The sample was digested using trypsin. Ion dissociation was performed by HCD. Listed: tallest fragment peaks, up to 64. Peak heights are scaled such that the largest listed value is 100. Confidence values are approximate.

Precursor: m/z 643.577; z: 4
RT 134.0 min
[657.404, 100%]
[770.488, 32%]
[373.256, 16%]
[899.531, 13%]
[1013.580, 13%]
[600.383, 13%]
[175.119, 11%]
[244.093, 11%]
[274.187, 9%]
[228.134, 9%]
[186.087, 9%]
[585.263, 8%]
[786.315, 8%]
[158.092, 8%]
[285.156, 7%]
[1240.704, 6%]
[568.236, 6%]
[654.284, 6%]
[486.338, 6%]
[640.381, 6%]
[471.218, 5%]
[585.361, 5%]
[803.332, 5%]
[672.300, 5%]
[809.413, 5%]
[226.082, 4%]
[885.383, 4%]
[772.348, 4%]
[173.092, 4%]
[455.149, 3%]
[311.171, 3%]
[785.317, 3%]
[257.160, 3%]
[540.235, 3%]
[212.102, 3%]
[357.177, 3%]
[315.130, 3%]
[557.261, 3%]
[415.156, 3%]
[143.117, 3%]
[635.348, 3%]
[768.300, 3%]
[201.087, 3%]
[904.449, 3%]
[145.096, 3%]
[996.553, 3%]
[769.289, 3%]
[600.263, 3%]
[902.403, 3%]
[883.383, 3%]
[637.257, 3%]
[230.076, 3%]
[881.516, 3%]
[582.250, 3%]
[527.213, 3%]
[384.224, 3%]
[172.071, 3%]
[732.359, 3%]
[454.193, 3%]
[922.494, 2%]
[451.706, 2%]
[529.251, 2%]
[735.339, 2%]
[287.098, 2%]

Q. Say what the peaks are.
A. 145.096 -> int TA-CO | 158.092 -> a2 | 172.071 -> int GN | 173.092 -> int TA | 175.119 -> y1 | 186.087 -> b2 | 201.087 -> int AE | 228.134 -> int VQ | 230.076 -> int ND | 257.160 -> y2-NH3 | 274.187 -> y2 | 285.156 -> int GLN | 287.098 -> int NDG | 357.177 -> int LNE | 373.256 -> y3 | 384.224 -> int GNIV | 415.156 -> b4 | 455.149 -> b5-NH3 | 486.338 -> y4 | 568.236 -> b6-NH3 | 585.263 -> b6 | 600.383 -> y5 | 640.381 -> y6-NH3 | 654.284 -> b7-H2O | 657.404 -> y6 | 672.300 -> b7 | 770.488 -> y7 | 785.317 -> b8-H2O | 786.315 -> b8-NH3 | 803.332 -> b8 | 881.516 -> y8-H2O | 885.383 -> b9-NH3 | 899.531 -> y8 | 902.403 -> b9 | 996.553 -> y9-NH3 | 1013.580 -> y9 | 1240.704 -> y12

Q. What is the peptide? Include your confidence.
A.
1) NANDGISMVQTAEGGLNEIGNIVVR: confident, 99%
Further peaks fit a co-eluting peptide: NEAALTEYLLSSGLGNFK (3+, m/z 643.00): 244.093 -> b2 | 315.130 -> b3 | 635.348 -> y6 | 809.413 -> y8 | 922.494 -> y9